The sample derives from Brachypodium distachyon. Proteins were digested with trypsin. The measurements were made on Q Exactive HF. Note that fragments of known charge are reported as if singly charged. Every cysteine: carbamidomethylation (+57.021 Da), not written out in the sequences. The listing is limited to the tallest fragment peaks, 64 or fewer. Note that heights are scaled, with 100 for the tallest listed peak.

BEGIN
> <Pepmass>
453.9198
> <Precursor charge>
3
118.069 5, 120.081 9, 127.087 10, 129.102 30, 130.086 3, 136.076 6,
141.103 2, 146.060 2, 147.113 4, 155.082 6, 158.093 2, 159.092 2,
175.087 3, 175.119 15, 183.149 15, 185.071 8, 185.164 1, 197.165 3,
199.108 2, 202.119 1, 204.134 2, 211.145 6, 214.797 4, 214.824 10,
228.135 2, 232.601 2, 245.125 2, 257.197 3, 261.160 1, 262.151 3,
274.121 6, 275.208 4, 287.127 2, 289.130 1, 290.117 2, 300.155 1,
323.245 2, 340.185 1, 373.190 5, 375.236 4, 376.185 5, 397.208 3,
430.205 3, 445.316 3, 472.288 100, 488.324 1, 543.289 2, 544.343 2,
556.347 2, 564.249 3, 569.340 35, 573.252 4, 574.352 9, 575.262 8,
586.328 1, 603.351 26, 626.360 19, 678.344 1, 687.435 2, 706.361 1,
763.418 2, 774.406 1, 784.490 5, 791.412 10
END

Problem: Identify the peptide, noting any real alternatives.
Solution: KVLFDMGPPISR
How sure: 0.99

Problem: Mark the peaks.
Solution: 175.119 y1; 262.151 y2; 375.236 y3; 472.288 y4; 569.340 y5; 626.360 y6; 488.324 b4; 603.351 b5; 791.412 b7; 158.093 y1-NH3; 245.125 y2-NH3; 228.135 y4-NH3^2+; 211.145 b2-NH3; 323.245 b3-H2O; 586.328 b5-NH3; 763.418 a7; 127.087 int GP-CO; 155.082 int GP; 261.160 int LF; 376.185 int LFD; 120.081 immonium F

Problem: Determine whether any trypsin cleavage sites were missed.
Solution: 1 missed, following K1.

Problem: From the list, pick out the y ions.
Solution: y1, y2, y3, y4, y5 and y6.